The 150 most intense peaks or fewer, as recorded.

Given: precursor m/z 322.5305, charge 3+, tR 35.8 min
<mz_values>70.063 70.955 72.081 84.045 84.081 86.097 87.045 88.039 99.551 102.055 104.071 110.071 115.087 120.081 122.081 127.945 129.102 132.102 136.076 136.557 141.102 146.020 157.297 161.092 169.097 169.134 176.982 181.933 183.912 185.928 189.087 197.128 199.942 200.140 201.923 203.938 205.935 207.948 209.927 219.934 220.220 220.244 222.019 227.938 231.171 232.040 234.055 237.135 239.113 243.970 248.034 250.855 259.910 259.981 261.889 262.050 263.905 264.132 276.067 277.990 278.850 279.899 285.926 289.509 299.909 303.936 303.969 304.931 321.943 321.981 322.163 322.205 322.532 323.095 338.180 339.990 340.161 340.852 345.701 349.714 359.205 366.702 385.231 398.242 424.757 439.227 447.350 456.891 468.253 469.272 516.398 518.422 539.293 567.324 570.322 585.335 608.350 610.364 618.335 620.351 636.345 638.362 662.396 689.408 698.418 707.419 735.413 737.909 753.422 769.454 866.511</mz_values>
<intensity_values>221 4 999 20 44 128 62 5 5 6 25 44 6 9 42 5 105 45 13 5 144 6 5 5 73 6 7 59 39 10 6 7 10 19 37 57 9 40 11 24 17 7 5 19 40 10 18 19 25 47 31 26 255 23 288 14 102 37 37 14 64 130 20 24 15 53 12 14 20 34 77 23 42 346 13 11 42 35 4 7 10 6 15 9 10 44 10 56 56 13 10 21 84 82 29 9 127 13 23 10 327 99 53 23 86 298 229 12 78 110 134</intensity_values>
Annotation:
y1 132.102
y2 231.171
y4 469.272
y5 570.322
y6 698.418
y6²⁺ 349.714
y7 769.454
y7²⁺ 385.231
y8 866.511
y8³⁺ 289.509
b2 197.128
b7 735.413
y8-H2O²⁺ 424.757
b7-H2O²⁺ 359.205
a2 169.134
a7 707.419
parent³⁺ 322.532
int(THV) 338.180
int(TTH) 340.161
int(TTHV) 439.227
int(KTTH) 468.253
int(PAKTTH) 636.345
Imm-P 70.063
Imm-V 72.081
Imm-K-NH3 84.081
Imm-L/I 86.097
Imm-H 110.071
ID: VPAKTTHVL
Conf.: 99%
Close rivals: none
Elemental formula: C44H76N12O12 | Mass error: -0.9 ppm | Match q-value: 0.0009 | Source protein: MICOS complex subunit MIC27 (APOOL, Q6UXV4) | Residues: 209-217 | Organism: Homo sapiens | Precursor neutral mass: 964.570 Da | Order not fixed by the main ion series: T6-H7

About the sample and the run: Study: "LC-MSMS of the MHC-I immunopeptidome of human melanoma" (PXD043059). The sample derives from Homo sapiens. Take into account that no protease digestion was applied to these peptides. The mass spectrometer was orbitrap.